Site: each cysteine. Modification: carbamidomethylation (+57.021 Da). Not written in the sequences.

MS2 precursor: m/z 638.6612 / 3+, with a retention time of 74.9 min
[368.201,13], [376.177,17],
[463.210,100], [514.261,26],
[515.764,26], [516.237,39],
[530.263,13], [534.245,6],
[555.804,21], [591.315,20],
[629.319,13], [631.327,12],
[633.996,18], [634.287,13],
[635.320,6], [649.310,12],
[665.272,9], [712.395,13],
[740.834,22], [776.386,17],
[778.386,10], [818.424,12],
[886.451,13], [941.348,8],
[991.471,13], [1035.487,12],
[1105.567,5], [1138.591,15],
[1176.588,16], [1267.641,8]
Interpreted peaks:
ion	m/z
y4	376.18
y5	463.21
y6	534.25
y8	776.39
y12	1176.59
b5	591.32
b10	1138.59
b11	1267.64
y6-H2O	516.24
y7-H2O	629.32
Best candidate: YKGLEFFGT[Dehydrated]IELASGGDK [0.35]
Observed mass: 1912.962 Da

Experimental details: The material is from Flavobacterium johnsoniae. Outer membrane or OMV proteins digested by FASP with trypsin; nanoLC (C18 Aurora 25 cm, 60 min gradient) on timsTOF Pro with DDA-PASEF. Experimental condition: medium: CYE medium. Protease: trypsin. The mass spectrometer was timsTOF Pro.